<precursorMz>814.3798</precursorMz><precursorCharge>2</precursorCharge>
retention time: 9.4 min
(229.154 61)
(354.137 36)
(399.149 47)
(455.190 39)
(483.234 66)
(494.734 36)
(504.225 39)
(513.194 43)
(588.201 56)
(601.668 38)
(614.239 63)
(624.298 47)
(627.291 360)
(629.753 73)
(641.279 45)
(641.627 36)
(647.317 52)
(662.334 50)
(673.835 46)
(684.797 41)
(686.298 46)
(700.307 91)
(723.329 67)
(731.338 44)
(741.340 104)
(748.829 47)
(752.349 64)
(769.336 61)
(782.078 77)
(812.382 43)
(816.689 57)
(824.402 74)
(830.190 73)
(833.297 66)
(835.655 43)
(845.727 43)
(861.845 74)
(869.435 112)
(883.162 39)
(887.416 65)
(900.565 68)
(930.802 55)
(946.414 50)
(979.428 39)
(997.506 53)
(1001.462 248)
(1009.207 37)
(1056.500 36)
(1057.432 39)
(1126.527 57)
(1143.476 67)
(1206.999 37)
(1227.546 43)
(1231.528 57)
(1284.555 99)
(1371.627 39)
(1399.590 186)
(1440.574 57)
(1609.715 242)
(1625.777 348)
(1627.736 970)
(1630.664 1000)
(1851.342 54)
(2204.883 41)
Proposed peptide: GQASGTEQKNPEGDPL
P(correct): 0.99
Also possible: none found
Modified residues: none; Elemental formula: C66H106N20O28; Calculated mass: 1626.7485 Da; Protein: Protein AF1q (Mllt11, P97783); Species: Mus musculus; Neutral mass: 1626.745 Da; Order not fixed by the main ion series: G1-A3, S4-T6, P11-E12
Peaks accounted for: 229.154 y2, 399.149 int. PEGD, 614.239 b7-NH3, 627.291 y6, 700.307 b14²⁺, 723.329 y7-H2O, 741.340 y7, 748.829 b15²⁺, 869.435 y8, 887.416 b9, 997.506 y9, 1001.462 b10, 1126.527 y10, 1227.546 b12, 1284.555 b13, 1371.627 y13, 1399.590 b14, 1627.736 precursor

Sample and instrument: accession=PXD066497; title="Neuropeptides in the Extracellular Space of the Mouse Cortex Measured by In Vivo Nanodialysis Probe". The specimen is from Mus musculus. Digestion enzyme: none used. The instrument was timsTOF Pro.